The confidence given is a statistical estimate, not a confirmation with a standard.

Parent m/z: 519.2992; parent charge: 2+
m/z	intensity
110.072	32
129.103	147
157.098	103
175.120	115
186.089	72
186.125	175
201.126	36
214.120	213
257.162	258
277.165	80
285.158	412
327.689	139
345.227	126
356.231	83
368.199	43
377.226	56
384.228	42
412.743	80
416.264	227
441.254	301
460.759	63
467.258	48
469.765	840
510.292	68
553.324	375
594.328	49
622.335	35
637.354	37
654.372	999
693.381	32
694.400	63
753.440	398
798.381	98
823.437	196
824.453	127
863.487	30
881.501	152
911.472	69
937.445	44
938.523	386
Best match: VGGAVTHAGLR
Est. probability: 0.99
Monoisotopic mass: 1036.5778 Da
Precursor mass error: +5.8 ppm
Cleavages seen: 9 of 10
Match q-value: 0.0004
Residues the ladder does not order: G9-L10
Ions assigned:
- 110.072: immonium H
- 129.103: a2+
- 157.098: b2+
- 175.120: y1+
- 186.089: int(GGA)
- 186.125: a3+
- 201.126: int(VT)
- 214.120: b3+
- 257.162: a4+
- 277.165: y5++
- 285.158: b4+
- 327.689: y6++
- 345.227: y3+
- 356.231: a5+
- 377.226: y7++
- 384.228: b5+
- 412.743: y8++
- 416.264: y4+
- 441.254: y9++
- 460.759: y10-H2O++
- 469.765: y10++
- 510.292: p-H2O++
- 553.324: y5+
- 622.335: b7+
- 654.372: y6+
- 753.440: y7+
- 881.501: y9+
- 938.523: y10+

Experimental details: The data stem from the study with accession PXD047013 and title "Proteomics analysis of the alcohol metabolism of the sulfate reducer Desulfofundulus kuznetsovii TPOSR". Sampled organism(s): Desulfofundulus sp. TPOSR. Conditions of this sample: strain: TPOSR (DSM 110707); genome: GCF_011393055.1; material: cells; treatment: methanol (20 mM) as electron donor; time: mid-exponential phase. Digestion protease: trypsin. Instrument and fragmentation method: Orbitrap Exploris 480, HCD.